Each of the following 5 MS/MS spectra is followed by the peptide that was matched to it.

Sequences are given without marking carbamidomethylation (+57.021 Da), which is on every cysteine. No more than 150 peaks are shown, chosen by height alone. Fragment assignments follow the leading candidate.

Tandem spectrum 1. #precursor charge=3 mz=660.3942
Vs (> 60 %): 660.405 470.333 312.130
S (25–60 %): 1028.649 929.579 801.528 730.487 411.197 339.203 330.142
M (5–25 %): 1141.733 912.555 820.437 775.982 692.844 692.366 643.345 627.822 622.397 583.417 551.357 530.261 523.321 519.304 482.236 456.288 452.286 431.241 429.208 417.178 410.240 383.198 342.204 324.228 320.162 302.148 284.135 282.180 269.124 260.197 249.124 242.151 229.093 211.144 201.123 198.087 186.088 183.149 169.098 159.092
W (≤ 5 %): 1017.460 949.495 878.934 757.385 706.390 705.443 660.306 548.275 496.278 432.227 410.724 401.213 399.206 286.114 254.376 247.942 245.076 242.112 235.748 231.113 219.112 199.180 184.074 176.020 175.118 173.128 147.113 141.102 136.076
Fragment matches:
147.113	y1 +K
260.197	y2 +L
470.333	y4 +PL
583.417	y5 +L
730.487	y6 +F
801.528	y7 +A
929.579	y8 +Q
1028.649	y9 +V
1141.733	y10 +I
775.982	y14++
229.093	b2 +[Carbamyl]-AN
330.142	b3 +T
429.208	b4 +V
912.555	y8-NH3
312.130	b3-H2O
411.197	b4-H2O
482.236	b5-H2O
692.366	b7-H2O
820.437	b8-H2O
302.148	a3
401.213	a4
141.102	internal AP-CO
169.098	internal AP
173.128	internal TV-CO
183.149	internal PL-CO
201.123	internal TV
211.144	internal PL
219.112	internal AF
242.151	internal LQ
282.180	internal APL
324.228	internal LPL
339.203	internal PLQ
410.240	internal APLQ
452.286	internal PLQI
551.357	internal PLQIV
Potential peptides:
1. [Carbamyl]-ANTVAPLQIVQAFLPLLK	90%
Calculated monoisotopic mass: 1978.1615 Da
Error: -0.4 ppm

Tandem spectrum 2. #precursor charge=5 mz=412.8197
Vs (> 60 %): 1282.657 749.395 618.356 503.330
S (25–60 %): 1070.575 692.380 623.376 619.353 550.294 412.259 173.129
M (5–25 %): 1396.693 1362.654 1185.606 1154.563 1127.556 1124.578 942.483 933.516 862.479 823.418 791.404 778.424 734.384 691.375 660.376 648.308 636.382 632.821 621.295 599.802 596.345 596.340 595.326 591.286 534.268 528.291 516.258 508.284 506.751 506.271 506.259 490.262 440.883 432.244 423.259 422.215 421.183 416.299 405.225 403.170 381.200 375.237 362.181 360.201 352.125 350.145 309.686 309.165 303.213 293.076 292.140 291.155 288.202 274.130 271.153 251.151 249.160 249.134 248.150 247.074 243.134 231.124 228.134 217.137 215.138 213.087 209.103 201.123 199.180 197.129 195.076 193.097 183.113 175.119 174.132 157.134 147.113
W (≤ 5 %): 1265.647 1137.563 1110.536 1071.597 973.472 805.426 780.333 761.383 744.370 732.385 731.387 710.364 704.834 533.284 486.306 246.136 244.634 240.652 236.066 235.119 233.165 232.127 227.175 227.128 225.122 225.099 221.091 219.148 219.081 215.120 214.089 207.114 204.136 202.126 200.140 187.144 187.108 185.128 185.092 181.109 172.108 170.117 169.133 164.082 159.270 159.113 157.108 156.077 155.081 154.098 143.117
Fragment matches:
147.113	y1 +K
303.213	y2 +R
416.299	y3 +L
503.330	y4 +S
618.356	y5 +D
309.686	y5++
749.395	y6 +M
862.479	y7 +I
933.516	y8 +A
1070.575	y9 +H
1185.606	y10 +D
1282.657	y11 +P
1396.693	y12 +N
172.108	b1 +[Carbamyl]-K
309.165	b2 +H
778.424	b6
1127.556	b9 +PDH
599.802	b10++ +A
200.140	y3-NH3++
486.306	y4-NH3
731.387	y6-H2O
632.821	y11-H2O++
291.155	b2-H2O
292.140	b2-NH3
405.225	b3-NH3
533.284	b4-H2O
534.268	b4-NH3
381.200	b6-NH3++
973.472	b8-NH3
1110.536	b9-NH3
591.286	b10-NH3++
157.134	internal AI-CO
173.129	internal SL-CO
181.109	internal HA-CO
183.113	internal SL-H2O
185.092	internal PD-CO
185.128	internal AI
201.123	internal SL
209.103	internal HA
213.087	internal PD
215.138	internal LE-CO
219.081	internal MD-CO
225.122	internal LE-H2O
228.134	internal IN
243.134	internal LE
247.074	internal MD
251.151	internal HL
350.145	internal PDH
421.183	internal PDHA
174.132	internal SL-CO isotope
202.126	internal SL isotope
214.089	internal PD isotope
Potential peptides:
1. [Carbamyl]-KHLEINPDHAIMDSLRK	90%
Calculated monoisotopic mass: 2059.0633 Da
Error: -0.6 ppm

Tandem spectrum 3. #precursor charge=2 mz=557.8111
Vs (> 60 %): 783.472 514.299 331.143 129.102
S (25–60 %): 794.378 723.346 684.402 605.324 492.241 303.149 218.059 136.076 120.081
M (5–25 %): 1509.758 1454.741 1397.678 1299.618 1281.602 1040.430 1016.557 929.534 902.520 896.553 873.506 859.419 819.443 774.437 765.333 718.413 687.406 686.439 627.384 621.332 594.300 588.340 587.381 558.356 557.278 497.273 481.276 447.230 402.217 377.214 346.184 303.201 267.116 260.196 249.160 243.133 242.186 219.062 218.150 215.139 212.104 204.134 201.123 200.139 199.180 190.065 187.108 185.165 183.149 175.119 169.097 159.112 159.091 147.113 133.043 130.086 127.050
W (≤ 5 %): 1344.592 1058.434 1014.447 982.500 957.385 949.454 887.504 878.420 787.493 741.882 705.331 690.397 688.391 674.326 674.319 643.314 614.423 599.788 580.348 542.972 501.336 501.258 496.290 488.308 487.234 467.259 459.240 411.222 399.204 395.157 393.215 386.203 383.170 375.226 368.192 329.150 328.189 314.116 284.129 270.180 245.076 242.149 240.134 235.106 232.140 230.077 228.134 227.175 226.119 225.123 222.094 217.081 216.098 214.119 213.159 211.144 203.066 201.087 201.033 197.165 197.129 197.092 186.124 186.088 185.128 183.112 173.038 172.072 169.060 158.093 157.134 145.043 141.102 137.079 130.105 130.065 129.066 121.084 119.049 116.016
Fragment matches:
147.113	y1 +K
204.134	y2 +G
303.201	y3 +V
514.299	y5 +PN
627.384	y6 +I
684.402	y7 +G
783.472	y8 +V
896.553	y9 +I
218.059	b2 +CG
331.143	b3 +I
487.234	b5 +VG
129.102	y1-H2O
130.086	y1-NH3
186.124	y2-H2O
187.108	y2-NH3
497.273	y5-NH3
794.378	b8-NH3
133.043	a1
190.065	a2
303.149	a3
459.240	a5
183.149	internal IP-CO
185.165	internal IV-CO
211.144	internal IP
212.104	internal PN
213.159	internal IV
214.119	internal NV
270.180	internal GIV
368.192	internal PNVG
130.105	y1-H2O isotope
219.062	b2 isotope
Potential peptides:
1. CGIVGIPNVGK as its M+1 isotope	99%
Calculated monoisotopic mass: 1112.6012 Da

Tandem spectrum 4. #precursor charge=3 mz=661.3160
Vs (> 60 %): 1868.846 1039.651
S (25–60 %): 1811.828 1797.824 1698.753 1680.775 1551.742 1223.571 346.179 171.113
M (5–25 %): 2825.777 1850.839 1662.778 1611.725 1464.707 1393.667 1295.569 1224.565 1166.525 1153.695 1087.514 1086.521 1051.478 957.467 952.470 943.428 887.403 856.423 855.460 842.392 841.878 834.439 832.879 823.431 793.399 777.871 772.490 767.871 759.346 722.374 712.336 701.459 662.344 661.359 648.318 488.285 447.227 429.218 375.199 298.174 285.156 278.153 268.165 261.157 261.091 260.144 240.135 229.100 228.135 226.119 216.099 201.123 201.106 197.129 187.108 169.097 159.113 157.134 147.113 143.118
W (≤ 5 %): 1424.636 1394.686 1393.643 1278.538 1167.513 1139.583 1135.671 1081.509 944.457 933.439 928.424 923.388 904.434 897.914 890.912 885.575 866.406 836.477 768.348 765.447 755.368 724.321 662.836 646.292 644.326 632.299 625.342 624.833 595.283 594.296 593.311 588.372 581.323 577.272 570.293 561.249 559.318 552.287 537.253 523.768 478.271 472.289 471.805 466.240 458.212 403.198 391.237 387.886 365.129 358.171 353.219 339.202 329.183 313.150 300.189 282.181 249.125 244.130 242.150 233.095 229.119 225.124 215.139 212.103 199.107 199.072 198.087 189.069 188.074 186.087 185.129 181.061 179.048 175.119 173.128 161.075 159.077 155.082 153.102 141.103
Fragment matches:
147.113	y1 +K
278.153	y2 +M
391.237	y3 +I
478.271	y4 +S
755.368	y6 +YN
856.423	y7 +T
957.467	y8 +T
1086.521	y9 +E
1223.571	y10 +H
1393.667	y12 +GI
1464.707	y13 +A
1551.742	y14 +S
1680.775	y15 +E
1811.828	y16 +M
1868.846	y17 +G
171.113	b2 +LG
646.292	b7
260.144	y2-H2O
767.871	y14-NH3++
1662.778	y15-H2O
897.914	y16-NH3++
1850.839	y17-H2O
153.102	b2-H2O
143.118	a2
159.077	internal SA
161.075	internal GM-CO
173.128	internal SI-CO
189.069	internal GM
198.087	internal SAG-H2O
201.123	internal SI
216.099	internal SAG
233.095	internal ME-CO
242.150	internal AGI
261.091	internal ME
329.183	internal SAGI
1224.565	y10 isotope
Potential peptides:
1. LGMESAGIHETTYNSIMK	99%
Calculated monoisotopic mass: 1980.9285 Da
Error: -1.2 ppm

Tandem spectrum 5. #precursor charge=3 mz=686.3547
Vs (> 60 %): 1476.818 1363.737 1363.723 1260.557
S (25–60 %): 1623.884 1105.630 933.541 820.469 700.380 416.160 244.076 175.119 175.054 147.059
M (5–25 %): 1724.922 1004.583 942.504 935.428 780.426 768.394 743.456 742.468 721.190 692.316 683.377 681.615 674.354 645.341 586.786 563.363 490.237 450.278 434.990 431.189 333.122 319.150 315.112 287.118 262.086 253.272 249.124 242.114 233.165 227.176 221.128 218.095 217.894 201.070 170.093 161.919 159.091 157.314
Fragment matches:
175.119	y1 +R
450.278	y3 +FK
563.363	y4 +L
820.469	y6 +QE
933.541	y7 +I
1004.583	y8 +A
1105.630	y9 +T
1363.737	y12 +GNS
1476.818	y13 +I
1623.884	y14 +F
1724.922	y15 +T
175.054	b1 +[Carbamyl]-M
262.086	b2 +S
333.122	b3 +A
645.341	y11-NH3++
244.076	b2-H2O
315.112	b3-H2O
416.160	b4-H2O
147.059	a1
221.128	internal TF-CO
249.124	internal TF
Potential peptides:
1. [Carbamyl]-MSATFIGNSTAIQELFKR	90%
Calculated monoisotopic mass: 2056.0412 Da
Error: +0.5 ppm

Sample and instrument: The material is from Nematostella vectensis. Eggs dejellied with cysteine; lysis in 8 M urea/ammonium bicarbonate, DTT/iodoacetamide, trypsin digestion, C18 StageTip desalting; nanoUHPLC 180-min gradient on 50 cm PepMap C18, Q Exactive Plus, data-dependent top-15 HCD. Peptides were generated by digestion with trypsin. Fragments with a clear isotope pattern were recalculated as singly charged ions.